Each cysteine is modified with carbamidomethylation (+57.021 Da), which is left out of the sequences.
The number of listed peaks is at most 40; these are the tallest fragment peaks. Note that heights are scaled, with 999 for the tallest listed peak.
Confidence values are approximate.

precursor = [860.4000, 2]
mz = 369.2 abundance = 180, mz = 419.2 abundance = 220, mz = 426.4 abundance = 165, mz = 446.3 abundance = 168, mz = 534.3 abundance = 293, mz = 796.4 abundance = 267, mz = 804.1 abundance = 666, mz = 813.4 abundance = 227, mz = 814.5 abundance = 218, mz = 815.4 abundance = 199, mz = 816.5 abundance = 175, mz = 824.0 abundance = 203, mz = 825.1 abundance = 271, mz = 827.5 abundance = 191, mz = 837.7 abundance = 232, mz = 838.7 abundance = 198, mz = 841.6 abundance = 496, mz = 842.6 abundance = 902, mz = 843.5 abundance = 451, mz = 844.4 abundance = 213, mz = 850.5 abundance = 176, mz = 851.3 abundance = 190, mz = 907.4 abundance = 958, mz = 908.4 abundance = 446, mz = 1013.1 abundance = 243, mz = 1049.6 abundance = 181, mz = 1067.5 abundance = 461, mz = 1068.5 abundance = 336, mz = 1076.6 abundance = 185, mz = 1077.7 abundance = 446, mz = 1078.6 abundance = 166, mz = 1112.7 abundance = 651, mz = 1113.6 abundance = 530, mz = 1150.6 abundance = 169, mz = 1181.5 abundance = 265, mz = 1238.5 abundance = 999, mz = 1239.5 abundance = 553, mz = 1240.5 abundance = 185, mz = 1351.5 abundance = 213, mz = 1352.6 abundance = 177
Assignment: LPSALGNCPYLDEDR (confident)
PTMs: only the fixed ones | Theoretical neutral mass: 1718.7934 Da | Precursor error: -4.6 ppm | Intensity explained: 48% | Backbone bonds with an ion: 7 of 14 | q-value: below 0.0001 | Observed mass: 1718.785 Da
Peak labels: 369.2 = b4, 419.2 = y3, 534.3 = y4 or y8²⁺, 796.4 = b8-NH3, 804.1 = y14²⁺, 813.4 = b8, 851.3 = precursor-H2O²⁺, 907.4 = y7, 908.4 = y7 M+1, 1067.5 = y8, 1068.5 = y8 M+1, 1181.5 = y9, 1238.5 = y10, 1239.5 = y10 M+1, 1351.5 = y11, 1352.6 = y11 M+1

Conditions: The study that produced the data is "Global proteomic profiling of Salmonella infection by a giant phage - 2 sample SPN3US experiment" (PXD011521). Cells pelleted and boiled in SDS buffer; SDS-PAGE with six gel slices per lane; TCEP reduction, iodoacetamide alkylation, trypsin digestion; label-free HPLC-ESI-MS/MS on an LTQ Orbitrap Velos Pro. Proteins were cut into peptides with trypsin. Spectrometer: LTQ Orbitrap Velos. Low-resolution MS/MS; allow 0.5 m/z on fragment masses.